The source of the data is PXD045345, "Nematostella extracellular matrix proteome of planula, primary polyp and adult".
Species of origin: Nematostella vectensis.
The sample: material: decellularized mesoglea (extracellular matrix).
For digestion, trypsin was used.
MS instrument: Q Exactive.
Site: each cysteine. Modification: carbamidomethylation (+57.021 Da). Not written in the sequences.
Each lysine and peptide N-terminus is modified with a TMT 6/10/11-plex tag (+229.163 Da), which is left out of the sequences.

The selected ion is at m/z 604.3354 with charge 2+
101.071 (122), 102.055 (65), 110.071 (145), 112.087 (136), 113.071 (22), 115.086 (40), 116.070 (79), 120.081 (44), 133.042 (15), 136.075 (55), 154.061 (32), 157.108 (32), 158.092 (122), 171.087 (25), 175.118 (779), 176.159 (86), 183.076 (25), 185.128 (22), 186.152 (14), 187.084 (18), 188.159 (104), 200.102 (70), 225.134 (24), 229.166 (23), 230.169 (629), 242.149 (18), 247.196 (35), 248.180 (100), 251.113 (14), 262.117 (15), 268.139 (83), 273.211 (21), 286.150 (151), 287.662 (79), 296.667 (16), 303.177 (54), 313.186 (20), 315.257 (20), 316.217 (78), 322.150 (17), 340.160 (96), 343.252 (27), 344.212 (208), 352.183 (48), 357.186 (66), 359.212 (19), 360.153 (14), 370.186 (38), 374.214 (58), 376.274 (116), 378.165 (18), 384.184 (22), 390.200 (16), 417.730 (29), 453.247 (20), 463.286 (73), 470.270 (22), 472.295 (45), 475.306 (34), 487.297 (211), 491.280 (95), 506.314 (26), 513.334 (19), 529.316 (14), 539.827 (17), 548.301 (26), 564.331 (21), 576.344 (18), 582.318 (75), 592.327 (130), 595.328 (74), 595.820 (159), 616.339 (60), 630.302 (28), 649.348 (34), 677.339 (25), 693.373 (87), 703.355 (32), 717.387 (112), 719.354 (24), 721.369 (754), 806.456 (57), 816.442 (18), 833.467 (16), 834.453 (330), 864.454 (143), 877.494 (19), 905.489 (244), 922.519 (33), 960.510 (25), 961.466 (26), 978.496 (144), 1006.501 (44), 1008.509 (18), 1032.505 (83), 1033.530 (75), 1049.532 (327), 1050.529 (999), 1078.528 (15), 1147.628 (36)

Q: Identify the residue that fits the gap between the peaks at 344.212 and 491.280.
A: Gap of 147.068 observed, consistent with residue mass 147.068 for phenylalanine (F).

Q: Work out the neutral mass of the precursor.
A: From (m/z − 1.00728) × 2 we get 1206.656 Da.

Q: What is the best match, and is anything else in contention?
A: {"NFTELAQR": 0.99}

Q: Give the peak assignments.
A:
175.118: y(1)
721.369: b(4)
230.169: whole tag
834.453: b(5)
905.489: b(6)
487.297: y(4)
344.212: b(1)
595.820: prec-17(2+)
286.150: y(2)-17
864.454: y(7)
112.087: imm R-17
592.327: b(3)
158.092: y(1)-17
101.071: imm Q
717.387: y(6)
491.280: b(2)
693.373: a(4)
316.217: a(1)
595.328: prec-18(2+)
463.286: a(2)
200.102: internal AQ
357.186: y(3)-17
102.055: imm E
616.339: y(5)
374.214: y(3)
806.456: a(5)
303.177: y(2)
120.081: imm F
157.108: y(1)-18
703.355: b(4)-18
470.270: y(4)-17
185.128: internal LA
564.331: a(3)
313.186: internal LAQ
877.494: a(6)
816.442: b(5)-18
378.165: internal FTE
360.153: internal FTE-18

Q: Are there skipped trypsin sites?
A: No, none.

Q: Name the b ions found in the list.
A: b1, b2, b3, b4, b5 and b6.